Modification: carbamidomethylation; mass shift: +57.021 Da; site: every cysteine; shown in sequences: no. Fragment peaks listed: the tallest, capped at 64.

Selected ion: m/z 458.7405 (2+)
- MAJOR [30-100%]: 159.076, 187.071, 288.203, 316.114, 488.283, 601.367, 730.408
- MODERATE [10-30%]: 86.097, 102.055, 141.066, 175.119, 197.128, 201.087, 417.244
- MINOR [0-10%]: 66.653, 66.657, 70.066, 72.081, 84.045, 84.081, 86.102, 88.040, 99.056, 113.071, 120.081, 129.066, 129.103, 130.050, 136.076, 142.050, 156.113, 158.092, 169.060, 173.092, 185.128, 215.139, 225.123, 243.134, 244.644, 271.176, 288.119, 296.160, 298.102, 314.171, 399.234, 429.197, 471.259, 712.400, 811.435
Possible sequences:
#1 DAEIAELR (firm, 99%)
Chemical formula: C38H65N11O15
Precursor mass error: +0.3 ppm
Share of listed intensity explained: 91%
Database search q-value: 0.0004
Neutral mass: 915.466 Da
Order taken from the database: D1-A2
Fragment assignments: 84.05 is immonium E-H2O, 86.10 is immonium L/I, 88.04 is a1+, 102.06 is immonium E, 158.09 is y1-NH3+, 159.08 is a2+, 169.06 is b2-H2O+, 173.09 is internal-AE-CO, 175.12 is y1+, 185.13 is internal-IA, 187.07 is b2+, 201.09 is internal-AE, 215.14 is internal-EI-CO, 225.12 is internal-EI-H2O, 243.13 is internal-EI, 244.64 is y4++, 271.18 is y2-NH3+, 288.12 is a3+, 288.20 is y2+, 296.16 is internal-AEI-H2O, 298.10 is b3-H2O+, 314.17 is internal-AEI, 316.11 is b3+, 399.23 is y3-H2O+, 417.24 is y3+, 429.20 is b4+, 471.26 is y4-NH3+, 488.28 is y4+, 601.37 is y5+, 712.40 is y6-H2O+, 730.41 is y6+

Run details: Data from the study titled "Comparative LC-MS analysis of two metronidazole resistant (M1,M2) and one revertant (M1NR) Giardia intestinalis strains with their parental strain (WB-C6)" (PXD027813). The material is from Giardia lamblia ATCC 50803. The sample: material: trophozoite cells; medium: TYI-S-33; strain: WB-C6; genotype: parental, metronidazole sensitive. Proteins were cut into peptides with trypsin. Instrument used: Q Exactive Plus. Fragmentation used: HCD.